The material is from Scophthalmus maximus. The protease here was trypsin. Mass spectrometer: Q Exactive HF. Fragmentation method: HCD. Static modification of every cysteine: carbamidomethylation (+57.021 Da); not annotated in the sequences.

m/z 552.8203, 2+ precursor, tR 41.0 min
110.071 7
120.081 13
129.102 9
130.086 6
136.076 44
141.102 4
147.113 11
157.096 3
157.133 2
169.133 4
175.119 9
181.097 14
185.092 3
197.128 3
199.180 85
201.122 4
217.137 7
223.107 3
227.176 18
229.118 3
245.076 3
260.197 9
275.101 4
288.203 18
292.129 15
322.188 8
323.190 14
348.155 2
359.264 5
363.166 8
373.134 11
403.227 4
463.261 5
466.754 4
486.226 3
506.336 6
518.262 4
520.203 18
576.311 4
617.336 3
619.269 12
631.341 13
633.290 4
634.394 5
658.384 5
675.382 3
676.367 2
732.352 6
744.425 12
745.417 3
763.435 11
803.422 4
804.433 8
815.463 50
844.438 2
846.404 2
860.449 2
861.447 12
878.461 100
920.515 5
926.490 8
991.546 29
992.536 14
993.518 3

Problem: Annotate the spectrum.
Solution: {"imm. F": 120.081, "y_1-H2O": 129.102, "y_1-NH3": 130.086, "y_1": 147.113, "a_2": 199.180, "int ID-CO": 201.122, "b_2": 227.176, "int ID": 229.118, "int DE": 245.076, "y_2": 260.197, "y_3": 359.264, "int DEQ": 373.134, "y_4": 506.336, "int DEQF": 520.203, "y_5": 634.394, "y_6-H2O": 745.417, "y_6": 763.435, "y_7-H2O": 860.449, "y_7": 878.461, "y_8": 991.546}

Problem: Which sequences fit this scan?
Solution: IIDEQFVLK, high, 99%
Probably co-isolated: SPYVAALDLR [z=2] - y_1 175.119, b_2 185.092, y_2 288.203, b_3 348.155, y_3 403.227, b_5 518.262, y_6 658.384, y_8 920.515